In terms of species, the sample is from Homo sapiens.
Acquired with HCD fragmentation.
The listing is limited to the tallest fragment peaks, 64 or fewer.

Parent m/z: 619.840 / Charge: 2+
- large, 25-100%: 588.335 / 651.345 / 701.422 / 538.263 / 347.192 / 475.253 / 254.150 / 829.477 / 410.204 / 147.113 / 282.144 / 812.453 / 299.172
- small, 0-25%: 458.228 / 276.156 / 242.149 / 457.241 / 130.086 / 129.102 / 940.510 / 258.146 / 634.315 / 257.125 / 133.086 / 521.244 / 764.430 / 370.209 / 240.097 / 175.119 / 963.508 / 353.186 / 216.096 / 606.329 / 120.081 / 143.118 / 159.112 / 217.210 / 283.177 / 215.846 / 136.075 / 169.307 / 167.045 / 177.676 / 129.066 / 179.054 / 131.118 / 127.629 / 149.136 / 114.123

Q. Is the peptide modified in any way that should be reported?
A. Yes, it carries cyclisation to pyroglutamate on the N-terminus.

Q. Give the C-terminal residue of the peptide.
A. Lysine [K].

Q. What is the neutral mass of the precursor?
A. 1237.665 Da, from (m/z − 1.00728) × 2.

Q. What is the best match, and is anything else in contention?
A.
- [Gln->pyro-Glu]-QGIQQLLQAEK | 0.99

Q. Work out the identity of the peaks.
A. {"y1 +K": 147.113, "y2 +E": 276.156, "y3 +A": 347.192, "y4 +Q": 475.253, "y5 +L": 588.335, "y6 +L": 701.422, "y7 +Q": 829.477, "b3 +[Gln->pyro-Glu]-QGI": 282.144, "b4 +Q": 410.204, "b5 +Q": 538.263, "b6 +L": 651.345, "b7 +L": 764.430, "y1-H2O": 129.102, "y1-NH3": 130.086, "y2-H2O": 258.146, "y4-H2O": 457.241, "y4-NH3": 458.228, "y7-NH3": 812.453, "y8-NH3": 940.510, "b6-NH3": 634.315, "a3": 254.150, "internal-IQ": 242.149, "internal-QQ": 257.125, "internal-GIQ": 299.172, "internal-IQQ": 370.209}